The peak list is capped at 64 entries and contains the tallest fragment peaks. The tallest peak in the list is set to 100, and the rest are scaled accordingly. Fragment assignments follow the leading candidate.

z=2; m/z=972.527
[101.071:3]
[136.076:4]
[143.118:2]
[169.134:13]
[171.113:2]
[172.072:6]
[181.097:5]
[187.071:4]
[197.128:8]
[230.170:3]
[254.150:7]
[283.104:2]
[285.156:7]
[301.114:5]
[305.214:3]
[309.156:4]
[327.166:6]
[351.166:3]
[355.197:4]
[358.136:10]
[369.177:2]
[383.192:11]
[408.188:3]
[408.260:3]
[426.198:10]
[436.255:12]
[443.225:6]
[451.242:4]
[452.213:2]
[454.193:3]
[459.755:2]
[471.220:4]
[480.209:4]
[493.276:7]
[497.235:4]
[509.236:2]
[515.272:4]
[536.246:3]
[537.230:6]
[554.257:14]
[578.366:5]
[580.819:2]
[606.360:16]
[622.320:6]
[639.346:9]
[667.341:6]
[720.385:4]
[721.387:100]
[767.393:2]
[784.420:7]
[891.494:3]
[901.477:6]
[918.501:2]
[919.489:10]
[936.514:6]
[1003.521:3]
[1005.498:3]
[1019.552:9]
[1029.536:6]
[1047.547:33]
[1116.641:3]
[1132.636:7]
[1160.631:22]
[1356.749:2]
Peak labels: 784.420 -> y8, 436.255 -> b1 +[+304.2071]-M, 493.276 -> b2 +G, 606.360 -> b3 +L, 721.387 -> b4 +D, 919.489 -> b6 +PT, 1047.547 -> b7 +Q, 1160.631 -> b8 +L, 1356.749 -> b10 +PV, 767.393 -> y8-NH3, 901.477 -> b6-H2O, 1029.536 -> b7-H2O, 408.260 -> a1, 578.366 -> a3, 891.494 -> a6, 1019.552 -> a7, 1132.636 -> a8, 143.118 -> internal-GL-CO, 169.134 -> internal-PV-CO, 171.113 -> internal-GL, 172.072 -> internal-NG, 187.071 -> internal-GE, 197.128 -> internal-PV, 254.150 -> internal-PVG, 283.104 -> internal-GEN-H2O, 285.156 -> internal-NGI, 301.114 -> internal-GEN, 309.156 -> internal-PTQ-H2O, 327.166 -> internal-PTQ, 358.136 -> internal-GENG, 383.192 -> internal-GLDP, 497.235 -> internal-PVGEN, 554.257 -> internal-PVGENG, 101.071 -> imm(Q), 305.214 -> whole tag
Best candidate: [+304.2071]-MGLDPTQLPVGENGIV
Estimated confidence: very high
Not ruled out: none in contention
Mods: a TMTpro tag on the N-terminus; Elemental formula: C79[13C]7H143N19[15N]2O27S; Bond coverage: 8 of 15; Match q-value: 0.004; Source protein: Methylthioribulose-1-phosphate dehydratase (Apip, Q9WVQ5); Organism: Mus musculus; Order taken from the database: P5-T6, P9-V10, G11-V16

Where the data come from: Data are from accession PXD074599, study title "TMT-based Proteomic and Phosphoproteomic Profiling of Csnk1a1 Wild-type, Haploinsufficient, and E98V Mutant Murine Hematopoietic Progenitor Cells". Species: Mus musculus. Experimental condition: material: hematopoietic progenitor cells; extract: total proteome; mixed genotypes: Csnk1a1 wild type, heterozygous floxed, haploinsufficient, E98V mutant; fraction: 28. Digestion enzyme: trypsin. Spectra were recorded on Orbitrap Exploris 480 using HCD fragmentation.